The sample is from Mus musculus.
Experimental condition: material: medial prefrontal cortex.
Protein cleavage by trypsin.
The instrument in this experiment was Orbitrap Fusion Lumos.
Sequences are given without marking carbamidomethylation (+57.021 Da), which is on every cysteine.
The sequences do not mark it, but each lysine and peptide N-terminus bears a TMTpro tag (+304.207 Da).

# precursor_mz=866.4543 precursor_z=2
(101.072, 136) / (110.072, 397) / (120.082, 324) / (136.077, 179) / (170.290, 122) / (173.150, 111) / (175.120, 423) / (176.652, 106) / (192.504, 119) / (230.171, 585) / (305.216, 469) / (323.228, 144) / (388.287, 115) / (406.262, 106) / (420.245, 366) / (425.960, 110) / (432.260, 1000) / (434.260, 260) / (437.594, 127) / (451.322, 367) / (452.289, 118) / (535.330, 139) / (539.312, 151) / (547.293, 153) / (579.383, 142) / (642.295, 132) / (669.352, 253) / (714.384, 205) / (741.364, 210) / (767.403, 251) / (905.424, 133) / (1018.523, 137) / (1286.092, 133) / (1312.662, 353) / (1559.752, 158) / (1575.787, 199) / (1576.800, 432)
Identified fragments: 175.120 (y1) | 432.260 (y4) | 547.293 (y5) | 1018.523 (y10) | 1312.662 (y12) | 420.245 (b1) | 714.384 (b3) | 120.082 (immonium F) | 305.216 (whole tag)
Best match: DFFLSAAEDGTVR
Conf.: almost certain
Mods: only the fixed ones
Molecular formula: C71[13C]7H119N17[15N]2O25
Bonds covered: 5 of 12
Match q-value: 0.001